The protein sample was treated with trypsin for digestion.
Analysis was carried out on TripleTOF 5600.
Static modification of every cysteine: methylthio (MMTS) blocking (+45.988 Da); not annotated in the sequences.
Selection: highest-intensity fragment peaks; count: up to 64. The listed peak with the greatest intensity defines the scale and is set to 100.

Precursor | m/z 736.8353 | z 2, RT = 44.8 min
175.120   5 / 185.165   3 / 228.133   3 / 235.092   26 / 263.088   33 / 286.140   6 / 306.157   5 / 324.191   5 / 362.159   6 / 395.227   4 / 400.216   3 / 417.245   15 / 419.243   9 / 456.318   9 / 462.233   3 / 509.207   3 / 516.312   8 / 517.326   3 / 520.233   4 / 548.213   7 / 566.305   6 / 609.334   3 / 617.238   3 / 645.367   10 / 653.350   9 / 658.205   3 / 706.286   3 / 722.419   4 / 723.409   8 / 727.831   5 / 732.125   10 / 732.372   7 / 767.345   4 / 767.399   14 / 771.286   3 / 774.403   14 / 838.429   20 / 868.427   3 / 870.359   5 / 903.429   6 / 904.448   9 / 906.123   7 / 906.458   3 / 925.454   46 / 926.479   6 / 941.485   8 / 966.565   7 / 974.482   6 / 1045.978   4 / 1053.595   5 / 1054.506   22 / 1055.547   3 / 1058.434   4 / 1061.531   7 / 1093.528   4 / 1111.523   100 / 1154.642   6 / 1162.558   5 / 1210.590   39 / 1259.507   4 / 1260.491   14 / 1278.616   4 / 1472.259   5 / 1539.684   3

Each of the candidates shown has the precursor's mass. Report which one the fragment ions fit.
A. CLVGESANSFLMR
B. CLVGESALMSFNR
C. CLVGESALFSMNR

Answer: A, CLVGESANSFLMR.

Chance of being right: 99%
Identified fragments:
y1 175.120
a2 235.092
b2 263.088
VGE internal 286.140
y2 306.157
b3 362.159
y3 419.243
NSFL internal 462.233
a5 520.233
b5 548.213
y4 566.305
b6-18 617.238
y5 653.350
b7 706.286
p-18(2+) 727.831
y6 767.399
y7 838.429
y8 925.454
y9 1054.506
y10-18 1093.528
y10 1111.523
y11 1210.590